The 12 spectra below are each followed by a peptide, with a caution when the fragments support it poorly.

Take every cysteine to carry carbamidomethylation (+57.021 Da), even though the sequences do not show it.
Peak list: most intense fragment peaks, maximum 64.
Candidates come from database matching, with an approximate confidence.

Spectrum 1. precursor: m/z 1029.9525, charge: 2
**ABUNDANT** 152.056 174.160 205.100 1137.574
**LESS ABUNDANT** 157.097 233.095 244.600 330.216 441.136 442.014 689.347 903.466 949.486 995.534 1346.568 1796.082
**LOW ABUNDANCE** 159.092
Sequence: TMEGDCEVAYTIVQEGEK
Certainty: low, 60%
Identified fragments: 1137.574 y10+ | 205.100 a2+ | 903.466 y8+ | 233.095 b2+ | 689.347 y6+

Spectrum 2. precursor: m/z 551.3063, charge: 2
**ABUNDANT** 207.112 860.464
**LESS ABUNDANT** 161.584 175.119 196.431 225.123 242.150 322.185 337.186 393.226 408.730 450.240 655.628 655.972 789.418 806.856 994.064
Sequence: IQAAAPIDFR
Certainty: fairly high, 90%
Identified fragments: 860.464 y8+ | 242.150 b2+ | 322.185 y2+ | 175.119 y1+ | 225.123 b2-NH3+ | 789.418 y7+

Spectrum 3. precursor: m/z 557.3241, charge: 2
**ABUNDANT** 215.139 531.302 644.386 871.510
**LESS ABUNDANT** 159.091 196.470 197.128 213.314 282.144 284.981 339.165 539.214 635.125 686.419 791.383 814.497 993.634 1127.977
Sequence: EIGGLIGWLR
Certainty: fairly high, 90%
Identified fragments: 215.139 a2+ | 531.302 y4+ | 871.510 y8+ | 644.386 y5+ | 339.165 b4-H2O+ | 282.144 b3-H2O+ | 159.091 imm. W | 814.497 y7+

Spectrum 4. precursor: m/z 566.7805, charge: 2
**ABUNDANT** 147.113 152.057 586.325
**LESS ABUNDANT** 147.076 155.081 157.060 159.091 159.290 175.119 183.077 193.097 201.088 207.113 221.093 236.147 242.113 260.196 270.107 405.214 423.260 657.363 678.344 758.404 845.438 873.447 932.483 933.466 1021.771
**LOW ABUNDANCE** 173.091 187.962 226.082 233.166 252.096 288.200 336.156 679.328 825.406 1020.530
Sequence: (+42.01)-ASSSTAYYLK
Certainty: high, 99%
Identified fragments: 147.113 y1+ | 586.325 y4+ | 260.196 y2+ | 845.438 y7+ | 657.363 y5+ | 423.260 y3+ | 270.107 b3-H2O+ | 201.088 b2+ | 183.077 b2-H2O+ | 758.404 y6+ | 932.483 y8+ | 336.156 internal-TAY | 173.091 a2+

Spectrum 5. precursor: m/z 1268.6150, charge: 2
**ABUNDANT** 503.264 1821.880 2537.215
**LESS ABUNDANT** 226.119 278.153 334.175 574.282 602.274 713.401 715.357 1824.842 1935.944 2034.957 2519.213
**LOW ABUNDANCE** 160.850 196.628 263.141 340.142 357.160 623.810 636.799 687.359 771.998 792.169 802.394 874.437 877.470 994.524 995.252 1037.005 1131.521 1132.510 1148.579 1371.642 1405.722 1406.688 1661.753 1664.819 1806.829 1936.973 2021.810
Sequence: YVAMHISAEEGSIGNTYPLPQMK
Certainty: fairly high, 90%
Identified fragments: 503.264 y4+ | 1821.880 y17+ | 713.401 y6+ | 715.357 b6+ | 602.274 b5+ | 334.175 b3+ | 278.153 y2+ | 226.119 internal-PQ | 574.282 a5+ | 1148.579 y10+ | 1806.829 b17-NH3+ | 357.160 internal-PQM | 1131.521 b10+ | 263.141 b2+ | 1405.722 y13+ | 802.394 b7+ | 340.142 internal-AMH

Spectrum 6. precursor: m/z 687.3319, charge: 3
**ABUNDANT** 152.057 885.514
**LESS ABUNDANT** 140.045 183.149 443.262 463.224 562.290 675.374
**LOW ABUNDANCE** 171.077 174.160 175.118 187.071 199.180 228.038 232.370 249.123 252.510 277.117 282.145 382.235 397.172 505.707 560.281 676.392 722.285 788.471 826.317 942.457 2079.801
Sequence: EGLDGEDQTTEPLLVNSSR
Certainty: fairly high, 90%
Identified fragments: 885.514 y8+ | 562.290 y5+ | 675.374 y6+ | 463.224 y4+ | 443.262 y8++ | 788.471 y7+ | 397.172 b4-H2O+ | 826.317 b8-H2O+ | 187.071 b2+ | 282.145 b3-H2O+ | 175.118 y1+

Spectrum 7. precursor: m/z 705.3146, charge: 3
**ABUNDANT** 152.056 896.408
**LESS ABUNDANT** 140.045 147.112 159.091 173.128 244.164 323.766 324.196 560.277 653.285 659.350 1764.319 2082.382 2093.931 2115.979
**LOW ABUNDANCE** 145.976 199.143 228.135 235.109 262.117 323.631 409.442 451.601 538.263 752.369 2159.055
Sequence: YAGQTCYFNIGSVDSFER
Certainty: fairly high, 90%
Identified fragments: 896.408 y8+ | 653.285 y5+ | 538.263 y4+ | 752.369 y6+ | 235.109 b2+

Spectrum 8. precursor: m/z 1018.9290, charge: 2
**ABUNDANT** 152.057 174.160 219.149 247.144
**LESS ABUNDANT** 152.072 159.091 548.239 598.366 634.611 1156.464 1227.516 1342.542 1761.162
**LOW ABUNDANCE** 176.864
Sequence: FVFDWDAGEDTSQDYNK
Certainty: fairly high, 90%
Identified fragments: 219.149 a2+ | 247.144 b2+ | 159.091 imm. W | 1342.542 y12+ | 1227.516 y11+ | 1156.464 y10+

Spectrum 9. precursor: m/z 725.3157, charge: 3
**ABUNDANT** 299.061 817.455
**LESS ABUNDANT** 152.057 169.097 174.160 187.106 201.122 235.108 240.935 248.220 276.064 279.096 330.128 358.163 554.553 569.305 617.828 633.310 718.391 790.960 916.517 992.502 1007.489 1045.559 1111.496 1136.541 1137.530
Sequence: CDIEYEDIESSTVSSHFR
Certainty: low, 60%
Identified fragments: 1136.541 y10+ | 276.064 b2+ | 1007.489 y9+ | 633.310 y5+

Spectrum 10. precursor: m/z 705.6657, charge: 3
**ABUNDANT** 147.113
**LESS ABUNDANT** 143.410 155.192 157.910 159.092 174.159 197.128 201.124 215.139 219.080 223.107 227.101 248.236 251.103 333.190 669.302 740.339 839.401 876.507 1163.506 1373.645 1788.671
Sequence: SMVHDVAVLSNTEMWMHK
Certainty: fairly high, 90%
Identified fragments: 147.113 y1+ | 839.401 b8+ | 669.302 b6+ | 159.092 imm. W | 1163.506 y9+ | 740.339 b7+ | 201.124 internal-LS | 219.080 b2+

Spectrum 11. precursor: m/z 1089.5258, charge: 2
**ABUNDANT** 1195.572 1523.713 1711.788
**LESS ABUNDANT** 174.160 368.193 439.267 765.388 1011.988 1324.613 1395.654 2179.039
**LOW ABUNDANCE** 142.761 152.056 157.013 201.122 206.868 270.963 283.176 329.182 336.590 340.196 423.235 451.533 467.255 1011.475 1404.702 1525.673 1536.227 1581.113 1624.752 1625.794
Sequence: VGPGGVSTGAAEPFADEAAAFTR
Certainty: fairly high, 90%
Identified fragments: 1195.572 y11+ | 1711.788 y17+ | 1523.713 y15+ | 1324.613 y12+ | 1395.654 y13+ | 439.267 a6+ | 368.193 b5+ | 765.388 y7+ | 1624.752 y16+ | 340.196 a5+ | 1011.475 y21++ | 423.235 y3+ | 467.255 b6+

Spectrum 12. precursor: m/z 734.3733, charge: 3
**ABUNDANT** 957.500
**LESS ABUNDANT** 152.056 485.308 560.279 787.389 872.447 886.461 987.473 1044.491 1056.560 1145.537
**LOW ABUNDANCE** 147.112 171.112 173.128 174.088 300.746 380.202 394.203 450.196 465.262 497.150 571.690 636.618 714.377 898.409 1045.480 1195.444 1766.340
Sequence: VTDSREVVAVTGDGTNDGPALK
Certainty: fairly high, 90%
Identified fragments: 957.500 b9+ | 485.308 y5+ | 1044.491 y11+ | 872.447 y9+ | 1145.537 y12+ | 886.461 b8+ | 987.473 y10+ | 1056.560 b10+ | 787.389 b7+ | 714.377 y7+ | 394.203 b7++ | 147.112 y1+ | 173.128 a2+ | 171.112 internal-VA

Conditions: Species sampled: Caenorhabditis elegans. The protein sample was treated with trypsin for digestion. Data acquired on Q Exactive. Where isotope peaks gave a fragment's charge, it was converted to its singly charged m/z.